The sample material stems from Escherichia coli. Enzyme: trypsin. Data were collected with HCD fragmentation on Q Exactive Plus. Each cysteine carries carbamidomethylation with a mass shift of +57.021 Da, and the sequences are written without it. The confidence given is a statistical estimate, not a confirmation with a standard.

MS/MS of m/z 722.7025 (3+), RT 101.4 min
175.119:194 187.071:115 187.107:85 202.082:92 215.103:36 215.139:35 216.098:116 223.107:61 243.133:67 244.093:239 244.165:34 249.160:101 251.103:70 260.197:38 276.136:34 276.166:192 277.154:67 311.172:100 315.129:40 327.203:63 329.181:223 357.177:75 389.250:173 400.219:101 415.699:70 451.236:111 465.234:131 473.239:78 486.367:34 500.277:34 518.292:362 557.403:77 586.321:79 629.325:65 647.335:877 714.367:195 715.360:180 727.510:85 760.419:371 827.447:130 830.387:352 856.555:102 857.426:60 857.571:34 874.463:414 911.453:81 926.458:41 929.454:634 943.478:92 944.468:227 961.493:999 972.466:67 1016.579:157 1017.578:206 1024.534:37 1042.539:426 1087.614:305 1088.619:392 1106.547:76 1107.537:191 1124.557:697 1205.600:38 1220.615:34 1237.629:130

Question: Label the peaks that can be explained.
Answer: {"y1 +R": 175.12, "y2 +T": 276.17, "y3 +L": 389.25, "y4 +E": 518.29, "y5 +E": 647.34, "y6 +L": 760.42, "y7 +N": 874.46, "y8 +S": 961.49, "y9 +Y": 1124.56, "y10 +L": 1237.63, "b2 +SQ": 216.10, "b4 +KE": 473.24, "b5 +L": 586.32, "b6 +E": 715.36, "b7 +D": 830.39, "b7 2+": 415.70, "b8 +V": 929.45, "b8 2+": 465.23, "b9 +L": 1042.54, "b10 +Y": 1205.60, "y4-H2O": 500.28, "y5-H2O": 629.33, "y7-NH3": 857.43, "y8-H2O": 943.48, "y8-NH3": 944.47, "y9-H2O": 1106.55, "y9-NH3": 1107.54, "y10-NH3": 1220.62, "b8-H2O": 911.45, "b9-H2O": 1024.53, "int. DV-CO": 187.11, "int. SN": 202.08, "int. DV": 215.10, "int. LT": 215.14, "int. YS-CO": 223.11, "int. EL": 243.13, "int. LY-CO": 249.16, "int. YS": 251.10, "int. LY": 277.15}

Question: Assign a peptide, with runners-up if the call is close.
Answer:
  SQKELEDVLYSNLEELTR, probability 99%
Further peaks fit a co-eluting peptide: GEGIACEAVALLIK/2 at m/z 722.40, with b2 187.07, b3 244.09, y2 260.20, b4 357.18, y4 486.37, y5 557.40, y7 727.51, y8 856.56, y9 1016.58, y10 1087.61